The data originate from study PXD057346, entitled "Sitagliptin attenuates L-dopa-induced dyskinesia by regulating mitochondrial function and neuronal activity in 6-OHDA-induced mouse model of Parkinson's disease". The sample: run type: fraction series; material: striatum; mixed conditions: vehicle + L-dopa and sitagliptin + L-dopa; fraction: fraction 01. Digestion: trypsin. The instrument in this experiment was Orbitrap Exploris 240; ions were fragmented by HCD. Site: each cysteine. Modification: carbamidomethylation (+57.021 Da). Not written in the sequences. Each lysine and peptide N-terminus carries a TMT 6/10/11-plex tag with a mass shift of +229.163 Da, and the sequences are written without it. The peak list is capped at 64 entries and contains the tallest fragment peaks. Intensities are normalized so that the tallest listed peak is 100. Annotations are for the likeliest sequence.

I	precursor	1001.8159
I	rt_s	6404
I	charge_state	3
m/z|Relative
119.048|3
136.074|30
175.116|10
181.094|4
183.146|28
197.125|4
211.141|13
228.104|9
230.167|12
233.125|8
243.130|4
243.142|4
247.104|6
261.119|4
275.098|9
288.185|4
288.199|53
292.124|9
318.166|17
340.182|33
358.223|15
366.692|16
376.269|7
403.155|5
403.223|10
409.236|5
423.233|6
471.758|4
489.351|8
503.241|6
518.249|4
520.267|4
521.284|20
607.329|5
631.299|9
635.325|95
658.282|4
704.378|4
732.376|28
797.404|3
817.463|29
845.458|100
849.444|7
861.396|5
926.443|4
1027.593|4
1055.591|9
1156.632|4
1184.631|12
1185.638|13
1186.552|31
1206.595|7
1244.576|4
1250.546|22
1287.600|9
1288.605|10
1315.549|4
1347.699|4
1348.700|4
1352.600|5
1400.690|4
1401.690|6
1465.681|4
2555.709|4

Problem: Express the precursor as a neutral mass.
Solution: 3002.426 Da, where the mass equals 3 times (m/z − 1.00728).

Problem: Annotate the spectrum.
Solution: 175.116: y1, 288.199: y2, 403.223: y3, 518.249: y4, 358.223: b1, 521.284: b2, 635.325: b3, 732.376: b4, 845.458: b5, 1055.591: b7, 1184.631: b8, 1347.699: b9, 861.396: y7-CH4SO, 1250.546: y10-CH4SO, 607.329: a3, 704.378: a4, 817.463: a5, 1027.593: a7, 1156.632: a8, 183.146: internal-PL-CO, 211.141: internal-PL, 233.125: internal-PY-CO, 243.130: internal-IE, 261.119: internal-PY, 292.124: internal-YQ, 340.182: internal-PIE, 503.241: internal-PIEY, 631.299: internal-PIEYQ, 136.074: imm(Y), 230.167: cleaved tag, 1185.638: b8 isotope, 1348.700: b9 isotope

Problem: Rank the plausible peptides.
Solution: QYNPLPIEYQLTPYEM(ox)LM(ox)DDIR, probability 99%

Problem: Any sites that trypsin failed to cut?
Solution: Missed sites: 0.

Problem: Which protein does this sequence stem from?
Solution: Protein spire homolog 1 (Spire1, Q52KF3), residues 135 to 156.

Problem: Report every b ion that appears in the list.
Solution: b1, b2, b3, b4, b5, b7, b8 and b9.